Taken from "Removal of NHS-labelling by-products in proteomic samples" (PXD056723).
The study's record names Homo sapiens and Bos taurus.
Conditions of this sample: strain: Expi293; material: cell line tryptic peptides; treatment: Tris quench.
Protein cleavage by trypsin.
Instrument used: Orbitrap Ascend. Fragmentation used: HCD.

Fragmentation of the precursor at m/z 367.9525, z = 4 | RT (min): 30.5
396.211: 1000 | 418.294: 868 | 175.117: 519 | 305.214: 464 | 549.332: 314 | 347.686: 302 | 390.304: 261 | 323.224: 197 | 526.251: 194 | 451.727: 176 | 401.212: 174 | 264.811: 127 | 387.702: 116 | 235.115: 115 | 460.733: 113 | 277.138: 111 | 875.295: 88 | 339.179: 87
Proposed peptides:
1) (tmtpro)-LMEPHRPER 0.99
PTMs: a TMTpro tag on the N-terminus | Molecular formula: C57[13C]7H106N18[15N]2O17S | Monoisotopic mass: 1467.7941 Da | Cleavages seen: 6 of 8 | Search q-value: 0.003 | Order not shown by the fragments: H5-R6, P7-E8
Matched peaks: {"y6^2+": 396.211, "b1": 418.294, "y1": 175.117, "b2": 549.332, "y5^2+": 347.686, "y8^2+": 526.251, "y7-H2O^2+": 451.727, "y3": 401.212, "y6-NH3^2+": 387.702, "internal PH": 235.115, "y7^2+": 460.733}